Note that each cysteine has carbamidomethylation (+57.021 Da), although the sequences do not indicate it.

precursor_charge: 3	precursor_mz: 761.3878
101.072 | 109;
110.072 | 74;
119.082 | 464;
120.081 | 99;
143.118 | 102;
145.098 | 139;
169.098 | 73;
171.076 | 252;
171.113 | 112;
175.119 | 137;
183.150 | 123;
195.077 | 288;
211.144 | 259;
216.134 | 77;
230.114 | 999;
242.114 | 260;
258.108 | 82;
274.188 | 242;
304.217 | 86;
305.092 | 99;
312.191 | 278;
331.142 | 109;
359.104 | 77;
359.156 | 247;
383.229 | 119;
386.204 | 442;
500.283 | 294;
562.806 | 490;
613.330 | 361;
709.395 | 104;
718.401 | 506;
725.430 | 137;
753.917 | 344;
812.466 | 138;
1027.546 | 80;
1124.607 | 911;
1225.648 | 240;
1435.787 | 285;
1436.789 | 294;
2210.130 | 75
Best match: TQESCGIAPLTPSQSPKPEVR (prob. 99%)
PTMs: only the fixed ones | Molecular formula: C96H160N28O34S | Mass error: +1.9 ppm | Cleavages seen: 12 of 20 | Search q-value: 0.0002 | From protein: Heat shock 70 kDa protein 12B (HSPA12B, Q96MM6) | Protein's organism: Homo sapiens | Observed mass: 2281.142 Da
Interpreted peaks: 230.114 b2; 1124.607 y10; 718.401 y13++; 562.806 y10++; 386.204 y3-NH3; 613.330 y11++; 753.917 y14++; 500.283 y4; 1436.789 y13 M+1; 1435.787 y13; 312.191 int PLT; 211.144 int PL; 359.156 b3; 274.188 y2; 1225.648 y11; 812.466 y7; 725.430 y6; 175.119 y1; 183.150 int PL-CO; 383.229 int APLT; 171.113 int GI; 331.142 int CGI; 101.072 immonium Q; 709.395 y13-H2O++; 143.118 int GI-CO; 305.092 int SCG; 258.108 int QE; 1027.546 y9; 169.098 int AP

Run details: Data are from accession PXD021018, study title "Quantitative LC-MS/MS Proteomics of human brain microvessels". Organism: Homo sapiens. The sample: material: brain microvessels; extract: tryptic peptides (FASP). The proteins had been digested by trypsin. Acquisition details: instrument Q Exactive HF, fragmentation HCD.